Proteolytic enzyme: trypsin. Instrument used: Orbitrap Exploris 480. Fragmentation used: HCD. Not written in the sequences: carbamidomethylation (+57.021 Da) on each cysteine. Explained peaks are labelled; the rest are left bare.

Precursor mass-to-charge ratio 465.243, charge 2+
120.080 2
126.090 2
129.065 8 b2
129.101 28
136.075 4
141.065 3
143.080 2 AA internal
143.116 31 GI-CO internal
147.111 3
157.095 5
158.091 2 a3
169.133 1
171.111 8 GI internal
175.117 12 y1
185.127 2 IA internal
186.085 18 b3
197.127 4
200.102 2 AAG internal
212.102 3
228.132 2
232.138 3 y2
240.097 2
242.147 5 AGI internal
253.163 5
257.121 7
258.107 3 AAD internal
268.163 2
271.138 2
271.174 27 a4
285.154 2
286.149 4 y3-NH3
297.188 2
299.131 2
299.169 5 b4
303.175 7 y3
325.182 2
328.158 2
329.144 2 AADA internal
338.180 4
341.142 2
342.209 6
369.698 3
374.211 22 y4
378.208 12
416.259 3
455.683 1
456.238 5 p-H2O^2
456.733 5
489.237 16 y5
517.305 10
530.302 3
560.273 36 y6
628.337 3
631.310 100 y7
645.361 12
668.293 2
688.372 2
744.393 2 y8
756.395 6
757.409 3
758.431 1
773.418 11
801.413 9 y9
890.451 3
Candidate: GAGIAADAAGR
Confidence: very strong
Other candidates: none in contention
Backbone bonds with an ion: 9 of 10
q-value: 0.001
Measured neutral mass: 928.471 Da
Residues the ladder does not order: G1-A2